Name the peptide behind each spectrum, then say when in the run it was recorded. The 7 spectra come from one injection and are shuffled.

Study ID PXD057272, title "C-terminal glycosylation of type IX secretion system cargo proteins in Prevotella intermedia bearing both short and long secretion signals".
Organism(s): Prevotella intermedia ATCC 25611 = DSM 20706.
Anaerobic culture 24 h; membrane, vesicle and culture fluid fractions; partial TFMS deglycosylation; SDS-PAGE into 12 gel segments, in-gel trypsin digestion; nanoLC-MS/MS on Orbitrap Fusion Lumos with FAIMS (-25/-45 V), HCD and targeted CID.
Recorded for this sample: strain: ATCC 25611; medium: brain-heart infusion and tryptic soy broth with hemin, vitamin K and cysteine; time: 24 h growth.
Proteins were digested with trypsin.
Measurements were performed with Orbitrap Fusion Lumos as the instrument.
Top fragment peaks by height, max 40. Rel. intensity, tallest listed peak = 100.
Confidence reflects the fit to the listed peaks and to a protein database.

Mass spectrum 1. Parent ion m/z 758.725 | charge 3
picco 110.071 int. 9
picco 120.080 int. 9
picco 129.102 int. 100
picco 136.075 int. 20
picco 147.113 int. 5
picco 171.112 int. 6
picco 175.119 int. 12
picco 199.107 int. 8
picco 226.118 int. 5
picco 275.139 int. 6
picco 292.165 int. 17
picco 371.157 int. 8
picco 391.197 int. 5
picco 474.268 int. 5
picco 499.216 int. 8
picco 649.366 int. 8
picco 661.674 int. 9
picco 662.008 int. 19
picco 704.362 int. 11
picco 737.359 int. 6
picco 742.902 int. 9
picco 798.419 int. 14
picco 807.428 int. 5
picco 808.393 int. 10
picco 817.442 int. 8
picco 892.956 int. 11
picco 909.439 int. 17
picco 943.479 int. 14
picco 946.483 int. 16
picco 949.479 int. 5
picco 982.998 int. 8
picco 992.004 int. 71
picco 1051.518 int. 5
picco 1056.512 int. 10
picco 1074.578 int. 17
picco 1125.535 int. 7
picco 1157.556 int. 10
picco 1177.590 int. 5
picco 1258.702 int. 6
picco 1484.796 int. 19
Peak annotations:
- 175.119: y1 +R
- 474.268: y4 +GLE
- 704.362: y6 +TE
- 817.442: y7 +L
- 946.483: y8 +E
- 1074.578: y9 +K
- 1258.702: y11 +AI
- 1484.796: y13 +PE
- 742.902: y13^2
- 892.956: y16^2 +GDQ
- 943.479: y17^2 +T
- 992.004: y18^2 +P
- 661.674: y18^3
- 292.165: b2 +YK
- 798.419: y14-NH3^2
- 982.998: y18-H2O^2
- 275.139: b2-NH3
- 171.112: int. GL
- 199.107: int. PT
- 226.118: int. QP
- 371.157: int. PTGD
- 499.216: int. PTGDQ
- 136.075: immonium Y
- 662.008: y18^3 iso1
Suggested sequence: YKPTGDQPEAIKELTEGLER - 99%
Probable co-eluting peptide: MTQTFTANDFSVR [z=2] - y6 737.359, y7 808.393, y8 909.439, y9 1056.512, y10 1157.556
RT: 37.7 min

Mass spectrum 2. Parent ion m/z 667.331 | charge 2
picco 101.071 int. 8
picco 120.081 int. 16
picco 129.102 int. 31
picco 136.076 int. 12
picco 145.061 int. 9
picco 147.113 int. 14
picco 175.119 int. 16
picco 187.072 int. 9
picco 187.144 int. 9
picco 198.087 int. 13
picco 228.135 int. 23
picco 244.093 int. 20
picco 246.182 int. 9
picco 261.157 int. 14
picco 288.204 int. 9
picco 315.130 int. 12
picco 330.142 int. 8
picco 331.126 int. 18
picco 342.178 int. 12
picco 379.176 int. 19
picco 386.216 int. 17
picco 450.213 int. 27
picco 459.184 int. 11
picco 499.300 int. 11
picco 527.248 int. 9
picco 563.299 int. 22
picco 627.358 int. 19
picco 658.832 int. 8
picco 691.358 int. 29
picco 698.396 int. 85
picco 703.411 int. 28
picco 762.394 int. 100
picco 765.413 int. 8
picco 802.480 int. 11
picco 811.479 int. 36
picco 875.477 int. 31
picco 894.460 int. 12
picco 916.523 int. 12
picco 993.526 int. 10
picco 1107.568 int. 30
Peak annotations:
- 175.119: y1 +R
- 379.176: y3 +GM[+15.9949]
- 450.213: y4 +A
- 563.299: y5 +L
- 691.358: y6 +Q
- 762.394: y7 +A
- 875.477: y8 +I
- 145.061: b2 +GS
- 331.126: b4 +AD
- 459.184: b5 +Q
- 386.216: y4-CH4SO
- 499.300: y5-CH4SO
- 627.358: y6-CH4SO
- 698.396: y7-CH4SO
- 811.479: y8-CH4SO
- 198.087: b3-H2O
- 315.130: int. ADQ
- 101.071: immonium Q
Suggested sequence: GSADQIAQLAGM[+15.9949]R - 99%
Probable co-eluting peptide: VQNVEQLYDVK [z=2] - y1 147.113, b2 228.135, y2 246.182, b3 342.178, y6 765.413, y7 894.460, y8 993.526, y9 1107.568
RT: 33.8 min

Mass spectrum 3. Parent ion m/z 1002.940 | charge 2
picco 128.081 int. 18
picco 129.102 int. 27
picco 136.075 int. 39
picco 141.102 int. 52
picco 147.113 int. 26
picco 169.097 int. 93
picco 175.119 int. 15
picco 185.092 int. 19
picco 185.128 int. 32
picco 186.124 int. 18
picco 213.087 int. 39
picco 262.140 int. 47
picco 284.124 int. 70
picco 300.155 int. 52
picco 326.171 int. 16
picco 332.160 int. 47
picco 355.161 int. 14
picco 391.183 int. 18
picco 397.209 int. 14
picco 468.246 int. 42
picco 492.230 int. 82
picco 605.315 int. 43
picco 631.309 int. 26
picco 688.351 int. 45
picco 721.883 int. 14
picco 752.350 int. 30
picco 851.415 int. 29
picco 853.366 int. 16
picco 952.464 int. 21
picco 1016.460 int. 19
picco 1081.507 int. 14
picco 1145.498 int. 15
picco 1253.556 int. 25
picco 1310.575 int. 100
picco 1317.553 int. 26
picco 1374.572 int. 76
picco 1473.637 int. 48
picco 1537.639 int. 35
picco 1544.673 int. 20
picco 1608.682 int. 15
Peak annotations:
- 147.113: y1 +K
- 262.140: y2 +D
- 391.183: y3 +E
- 492.230: y4 +T
- 605.315: y5 +I
- 752.350: y6 +M[+15.9949]
- 1016.460: y8 +TY
- 1145.498: y9 +E
- 1317.553: y11 +GD
- 1374.572: y12 +G
- 1537.639: y13 +Y
- 1608.682: y14 +A
- 853.366: y15^2 +P
- 185.128: b2 +LA
- 300.155: b3 +D
- 397.209: b4 +P
- 468.246: b5 +A
- 631.309: b6 +Y
- 129.102: y1-H2O
- 688.351: y6-CH4SO
- 851.415: y7-CH4SO
- 952.464: y8-CH4SO
- 1081.507: y9-CH4SO
- 1253.556: y11-CH4SO
- 1310.575: y12-CH4SO
- 1473.637: y13-CH4SO
- 1544.673: y14-CH4SO
- 141.102: int. PA-CO
- 169.097: int. PA
- 185.092: int. DP-CO
- 213.087: int. DP
- 284.124: int. ADP
- 332.160: int. PAY
- 355.161: int. ADPA
- 136.075: immonium Y
Suggested sequence: LADPAYGGDETYM[+15.9949]ITEDK - 99%
RT: 36.5 min

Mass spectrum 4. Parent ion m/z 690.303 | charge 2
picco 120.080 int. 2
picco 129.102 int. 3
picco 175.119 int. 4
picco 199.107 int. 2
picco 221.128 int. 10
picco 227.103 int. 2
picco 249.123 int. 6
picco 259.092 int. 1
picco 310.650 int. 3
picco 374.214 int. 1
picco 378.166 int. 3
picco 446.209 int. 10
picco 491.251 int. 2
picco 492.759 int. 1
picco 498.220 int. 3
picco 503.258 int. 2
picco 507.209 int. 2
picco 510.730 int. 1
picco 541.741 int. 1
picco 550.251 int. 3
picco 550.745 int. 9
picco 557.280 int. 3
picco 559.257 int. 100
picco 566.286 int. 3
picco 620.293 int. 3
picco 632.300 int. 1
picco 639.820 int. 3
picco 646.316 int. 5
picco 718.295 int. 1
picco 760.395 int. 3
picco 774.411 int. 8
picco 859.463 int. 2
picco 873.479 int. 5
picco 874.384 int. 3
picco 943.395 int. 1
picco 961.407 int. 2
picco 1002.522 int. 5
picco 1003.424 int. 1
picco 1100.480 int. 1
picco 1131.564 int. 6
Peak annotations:
- 175.119: y1 +R
- 491.251: y3 +C[+57.0215]R
- 620.293: y4 +E
- 446.209: y7^2 +GVD
- 510.730: y8^2 +E
- 559.257: y9^2 +P
- 718.295: y5-NH3
- 874.384: y7-NH3
- 1003.424: y8-NH3
- 1100.480: y9-NH3
- 550.251: y9-H2O^2
- 550.745: y9-NH3^2
- 199.107: int. PE-CO
- 227.103: int. PE
- 498.220: int. PEGVD
- 120.080: immonium F
Suggested sequence: FDPEGVDEC[+57.0215]RR - 99%
RT: 24.3 min

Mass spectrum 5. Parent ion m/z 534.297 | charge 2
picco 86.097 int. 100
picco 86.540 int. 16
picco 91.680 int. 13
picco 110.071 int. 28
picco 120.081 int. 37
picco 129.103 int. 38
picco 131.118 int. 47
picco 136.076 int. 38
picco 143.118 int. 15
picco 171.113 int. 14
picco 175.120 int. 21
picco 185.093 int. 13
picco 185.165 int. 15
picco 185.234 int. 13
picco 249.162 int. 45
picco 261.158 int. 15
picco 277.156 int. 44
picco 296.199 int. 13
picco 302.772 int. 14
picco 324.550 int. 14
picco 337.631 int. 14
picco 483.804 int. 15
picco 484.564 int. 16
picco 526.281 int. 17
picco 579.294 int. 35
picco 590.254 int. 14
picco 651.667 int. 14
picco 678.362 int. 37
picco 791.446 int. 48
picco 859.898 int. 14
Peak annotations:
- 261.158: y2 +NK
- 579.294: y5 +GNF
- 678.362: y6 +V
- 791.446: y7 +L
- 277.156: b2 +LY
- 129.103: y1-H2O
- 249.162: a2
- 86.097: immonium L/I
- 120.081: immonium F
- 136.076: immonium Y
Suggested sequence: LYLVGNFNK - 99%
RT: 41.1 min

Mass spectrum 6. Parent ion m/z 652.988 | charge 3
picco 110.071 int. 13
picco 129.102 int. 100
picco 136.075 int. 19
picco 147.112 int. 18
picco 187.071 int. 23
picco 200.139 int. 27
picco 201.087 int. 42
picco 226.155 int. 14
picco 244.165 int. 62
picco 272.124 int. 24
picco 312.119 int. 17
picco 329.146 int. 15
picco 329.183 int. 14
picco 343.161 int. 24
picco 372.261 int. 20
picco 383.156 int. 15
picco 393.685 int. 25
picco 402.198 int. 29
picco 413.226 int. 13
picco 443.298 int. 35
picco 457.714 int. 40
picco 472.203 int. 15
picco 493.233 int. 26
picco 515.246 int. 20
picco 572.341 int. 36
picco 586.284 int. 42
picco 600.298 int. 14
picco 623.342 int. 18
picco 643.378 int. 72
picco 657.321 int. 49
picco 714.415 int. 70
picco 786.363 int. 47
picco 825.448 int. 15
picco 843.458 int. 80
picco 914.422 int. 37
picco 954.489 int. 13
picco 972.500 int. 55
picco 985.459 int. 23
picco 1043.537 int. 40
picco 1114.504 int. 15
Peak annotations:
- 147.112: y1 +K
- 244.165: y2 +P
- 372.261: y3 +K
- 443.298: y4 +A
- 572.341: y5 +E
- 643.378: y6 +A
- 714.415: y7 +A
- 843.458: y8 +E
- 972.500: y9 +E
- 1043.537: y10 +A
- 187.071: b2 +AD
- 515.246: b5 +EKA
- 586.284: b6 +A
- 657.321: b7 +A
- 786.363: b8 +E
- 393.685: b8^2
- 914.422: b9 +Q
- 457.714: b9^2
- 985.459: b10 +A
- 493.233: b10^2
- 1114.504: b11 +E
- 129.102: y1-H2O
- 226.155: y2-H2O
- 825.448: y8-H2O
- 413.226: y8-H2O^2
- 954.489: y9-H2O
- 200.139: int. KA
- 201.087: int. AE
- 272.124: int. AAE
- 329.146: int. AEQ
- 329.183: int. EKA
- 343.161: int. AAAE
Suggested sequence: ADEKAAAEQAEEAAEAKPK - 99%
RT: 25.0 min

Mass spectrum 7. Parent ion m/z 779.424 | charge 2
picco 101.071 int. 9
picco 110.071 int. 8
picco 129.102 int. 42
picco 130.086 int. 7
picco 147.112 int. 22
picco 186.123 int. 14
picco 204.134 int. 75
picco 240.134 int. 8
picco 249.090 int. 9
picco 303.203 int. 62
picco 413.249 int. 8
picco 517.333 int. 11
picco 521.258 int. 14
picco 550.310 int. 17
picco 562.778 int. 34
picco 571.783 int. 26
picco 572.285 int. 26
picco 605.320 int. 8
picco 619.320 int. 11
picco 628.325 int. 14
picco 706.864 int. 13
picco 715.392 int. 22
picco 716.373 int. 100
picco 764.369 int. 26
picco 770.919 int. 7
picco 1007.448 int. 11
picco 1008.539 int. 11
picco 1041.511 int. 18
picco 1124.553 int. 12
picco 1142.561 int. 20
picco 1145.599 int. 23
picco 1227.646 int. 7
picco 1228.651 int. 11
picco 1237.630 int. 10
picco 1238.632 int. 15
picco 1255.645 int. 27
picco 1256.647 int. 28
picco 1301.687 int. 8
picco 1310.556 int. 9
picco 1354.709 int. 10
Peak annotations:
- 147.112: y1 +K
- 204.134: y2 +G
- 303.203: y3 +V
- 517.333: y5 +TI
- 1008.539: y9
- 1145.599: y10 +H
- 1301.687: y12 +GV
- 413.249: b4
- 550.310: b5 +H
- 1041.511: b9
- 521.258: b9^2
- 1142.561: b10 +T
- 571.783: b10^2
- 1255.645: b11 +I
- 628.325: b11^2
- 1354.709: b12 +V
- 129.102: y1-H2O
- 130.086: y1-NH3
- 186.123: y2-H2O
- 715.392: y7-H2O
- 1227.646: y11-NH3
- 706.864: y13-NH3^2
- 240.134: b2-NH3
- 1124.553: b10-H2O
- 562.778: b10-H2O^2
- 1237.630: b11-H2O
- 619.320: b11-H2O^2
- 101.071: immonium Q
- 110.071: immonium H
- 572.285: b10^2 iso1
- 1256.647: b11 iso1
Suggested sequence: KQGVHFQTDTIVGK - 99%
RT: 25.2 min